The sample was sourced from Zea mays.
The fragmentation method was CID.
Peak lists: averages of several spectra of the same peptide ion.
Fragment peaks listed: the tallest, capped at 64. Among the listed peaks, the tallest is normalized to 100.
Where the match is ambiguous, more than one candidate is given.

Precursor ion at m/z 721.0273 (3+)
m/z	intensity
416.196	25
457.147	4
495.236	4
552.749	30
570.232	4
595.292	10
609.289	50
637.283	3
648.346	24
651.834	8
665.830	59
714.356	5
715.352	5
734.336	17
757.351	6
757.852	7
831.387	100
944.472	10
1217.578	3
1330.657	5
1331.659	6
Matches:
#1 RPSVAHPDEDLLPPGFEER (prob. 0.90)
PTMs: none
Molecular formula: C95H145N27O31
Theoretical neutral mass: 2160.0600 Da
Intensity explained: 94%
Bond coverage: 7 of 18
Order not shown by the fragments: R1-H6, P7-E9, G15-R19
Fragment matches:
637.28,y5
734.34,y6 +P
831.39,y7 +P
416.20,y7++
944.47,y8 +L
757.35,y13++
648.35,b6
495.24,b9++ +PDE
552.75,b10++ +D
1217.58,b11 +L
609.29,b11++
1330.66,b12 +L
665.83,b12++
714.36,b13++ +P
457.15,PDED internal
570.23,PDEDL internal
757.85,y13++ isotope
1331.66,b12 isotope